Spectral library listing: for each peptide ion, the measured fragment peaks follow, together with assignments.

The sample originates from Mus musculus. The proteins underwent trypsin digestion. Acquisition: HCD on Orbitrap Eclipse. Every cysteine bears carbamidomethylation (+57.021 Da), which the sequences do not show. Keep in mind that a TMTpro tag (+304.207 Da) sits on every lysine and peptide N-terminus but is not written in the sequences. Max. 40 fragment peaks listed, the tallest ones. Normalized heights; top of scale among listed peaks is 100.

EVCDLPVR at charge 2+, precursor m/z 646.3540
169.1335 8 internal PV-CO
175.1189 31 y(1)
181.5978 7
181.6048 9
197.1282 8 internal PV
230.1701 6
305.2138 5 intact tag
354.2136 21 y(3)-NH3
371.2400 17 y(3)
376.2515 14
404.2828 12
419.2937 9
434.2568 13 b(1)
445.2729 4
467.2975 4 y(4)-NH3
484.3241 100 y(4)
511.2509 11
517.3670 14
533.3251 9 b(2)
534.3032 21
535.3062 27
613.3232 10
618.4161 5
780.3712 13
781.3738 27
808.3835 53 b(4)
858.4487 16 y(7)
921.4663 17 b(5)
1059.5286 4
1062.5419 5
1065.5043 4
1069.5182 6
1113.5413 7
1116.5525 4
1119.5593 5
1130.5687 39
1131.5679 44
1134.5780 27
1135.5959 9
1136.5878 45
Assignment confidence: very high